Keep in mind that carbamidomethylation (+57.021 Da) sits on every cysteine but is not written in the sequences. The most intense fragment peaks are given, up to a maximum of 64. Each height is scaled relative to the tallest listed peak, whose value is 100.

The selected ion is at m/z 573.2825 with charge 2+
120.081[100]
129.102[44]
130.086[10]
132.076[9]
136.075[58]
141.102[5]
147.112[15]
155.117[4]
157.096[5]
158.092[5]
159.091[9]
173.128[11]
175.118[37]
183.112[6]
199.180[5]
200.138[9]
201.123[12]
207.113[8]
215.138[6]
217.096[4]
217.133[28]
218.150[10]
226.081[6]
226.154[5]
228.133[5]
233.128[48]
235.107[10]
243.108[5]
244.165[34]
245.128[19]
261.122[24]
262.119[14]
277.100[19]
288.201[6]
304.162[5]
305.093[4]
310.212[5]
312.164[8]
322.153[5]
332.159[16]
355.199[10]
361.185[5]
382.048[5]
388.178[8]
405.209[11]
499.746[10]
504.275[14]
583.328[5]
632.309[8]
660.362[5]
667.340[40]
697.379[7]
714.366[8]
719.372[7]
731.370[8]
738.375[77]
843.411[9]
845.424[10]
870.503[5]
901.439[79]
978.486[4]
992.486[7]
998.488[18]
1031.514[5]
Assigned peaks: imm. F 120.081, imm. Y 136.075, y1-NH3 158.092, internal VT-CO 173.128, y1 175.118, internal VT-H2O 183.112, internal VT 201.123, internal YA-CO 207.113, a2 217.133, internal PY-CO 233.128, internal YA 235.107, b2 245.128, internal PY 261.122, y2 304.162, internal PYA 332.159, y3-NH3 388.178, y3 405.209, y8²⁺ 499.746, y4 504.275, y5 667.340, y6 738.375, y7 901.439, y8 998.488
Candidate sequences:
* FPYAYVTER (firm, 99%)
Mods: none; Precursor mass error: -4.2 ppm; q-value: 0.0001; Protein match: Nonsense-mediated mRNA decay factor SMG8 (Smg8, Q8VE18); Location: 956-964; Organism: Mus musculus

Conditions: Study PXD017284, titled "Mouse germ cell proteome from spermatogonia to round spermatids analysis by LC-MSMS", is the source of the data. The specimen is from Mus musculus. Lysis in urea/thiourea/SDS buffer, DTT reduction, IAM alkylation, trypsin digestion; high-pH reversed-phase fractionation into five fractions; Ultimate 3000 nanoLC with Q Exactive HF data-dependent MS/MS. Experimental condition: material: male germ cells; fraction: fraction 3. Enzyme: trypsin. These are HCD spectra acquired on Q Exactive HF.